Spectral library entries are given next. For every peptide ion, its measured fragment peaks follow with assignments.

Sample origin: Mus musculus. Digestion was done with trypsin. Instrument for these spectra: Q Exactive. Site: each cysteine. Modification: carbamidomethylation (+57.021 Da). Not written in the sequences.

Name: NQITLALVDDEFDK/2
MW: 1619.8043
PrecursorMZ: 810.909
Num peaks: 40
130.0864 3 y1-NH3
132.0771 31
147.1133 3 y1
185.1289 3 int. LA
197.1288 5 int. IT-H2O
209.0561 20
215.1389 6 int. IT
226.0827 48 b2-NH3
231.0611 4 int. DD
243.1092 100 b2
245.0772 4 int. DE
262.1400 15 y2
286.1766 6 int. TLA
294.1459 3
310.2134 5
338.1835 3 b3-H2O
339.1657 7 b3-NH3
353.1831 4
356.1931 45 b3
399.2610 12 int. ITLA
409.2084 19 y3
421.2463 3
422.2037 3
439.2310 19 b4-H2O
457.2387 10 b4
507.1721 4 int. DDEF
520.2408 4 y4-H2O
538.2503 20 y4
552.3131 6 b5-H2O
653.2784 32 y5
768.3063 39 y6
834.3478 5
849.3654 4 y7-H2O
867.3728 41 y7
980.4586 45 y8
1051.4963 75 y9
1051.6011 6
1164.5780 38 y10
1265.6305 70 y11
1378.7075 27 y12
Match probability: 99%

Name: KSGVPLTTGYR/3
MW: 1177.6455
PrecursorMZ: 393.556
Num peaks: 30
130.0873 4
136.0765 12 Y immonium
149.0242 51
151.0288 23
158.0929 6 y1-NH3
175.1199 26 y1
181.1341 6
183.1504 19 int. PL-CO
193.0981 11
211.1457 6 int. PL
231.3487 5
262.9218 7
294.1817 6
321.1579 6 y2-NH3
344.2303 7 a4
372.2256 100 b4
378.1783 8 y3-NH3
386.2146 9
395.2037 46 y3
395.7201 8
441.2845 26 a5
469.2794 36 b5
496.2538 89 y4
547.3020 46
554.3681 29 a6
561.2822 40
582.3643 8 b6
597.3029 76 y5
771.4168 12
789.4315 29 y7-H2O
Match probability: 99%

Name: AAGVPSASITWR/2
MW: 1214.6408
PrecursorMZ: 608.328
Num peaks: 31
136.0759 2
143.0816 5 b2
143.1178 1
155.0816 2
157.0974 2 int. GV
167.0816 1 int. PS-H2O
175.1190 6 y1
185.0917 2 int. PS
200.1030 25 b3
200.1388 2
210.1238 1
253.1659 1
254.1496 2 int. GVP
255.1443 2
271.1764 18 a4
288.2041 1
299.1712 2 b4
325.1502 2
442.2759 2
459.2455 7 y8 2+
462.2444 2 y3
513.3141 5
612.3820 4
662.3617 4 y5
711.4484 2
733.3984 7 y6
820.4304 13 y7
899.4705 4 y8-H2O
900.4642 5 y8-NH3
917.4840 100 y8
1073.5715 2 y10
Match probability: 99%

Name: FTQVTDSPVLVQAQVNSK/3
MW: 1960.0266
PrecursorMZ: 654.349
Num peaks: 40
147.1128 6 y1
169.1339 9 int. PV-CO
176.1075 6
185.1653 8
197.1286 11 int. PV
200.1030 7 int. QA
204.1342 7
213.0867 9
217.0809 7 int. TD
228.1342 14 int. QV
234.1447 13 y2
244.1653 9
249.1229 11 b2
310.2126 7 int. PVL
311.1356 15
326.1704 14
331.1619 11 y3-NH3
341.2180 31 int. LVQ
348.1876 56 y3
359.1725 11 b3-H2O
377.1822 8 b3
378.7028 10 y7-H2O 2+
447.2561 30 y4
476.2510 10 b4
511.3245 53
557.3063 12 y5-H2O
575.3151 14 y5
646.3519 100 y6
757.3862 45 y7-NH3
761.3467 34 b7-H2O
774.4099 78 y7
779.3545 50 b7
820.4557 48
873.4792 51 y8
876.4150 11 b8
975.4774 40 b9
983.5295 11
986.5579 26 y9
1003.4988 11
1089.5709 11
Match probability: 99%

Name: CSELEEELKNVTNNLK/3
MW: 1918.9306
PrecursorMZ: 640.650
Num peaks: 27
130.0863 19 y1-NH3
147.1128 31 y1
157.0607 27
175.1188 30
187.1079 18
195.1127 76
195.9576 18
212.1029 38
212.1394 41
215.1384 24 int. EL-CO
220.0748 40 a2
240.0977 100
243.1335 33 int. EL
248.0698 20 b2
270.1076 26
302.0974 23
359.1022 27 b3-H2O
417.2198 33
509.0567 26
522.3146 26 y9 2+
589.3303 45 y5
592.2511 94
651.3560 30 y11 2+
688.3989 72 y6
802.4404 79 y7
880.4573 38 y15 2+
930.5359 36 y8
Match probability: 99%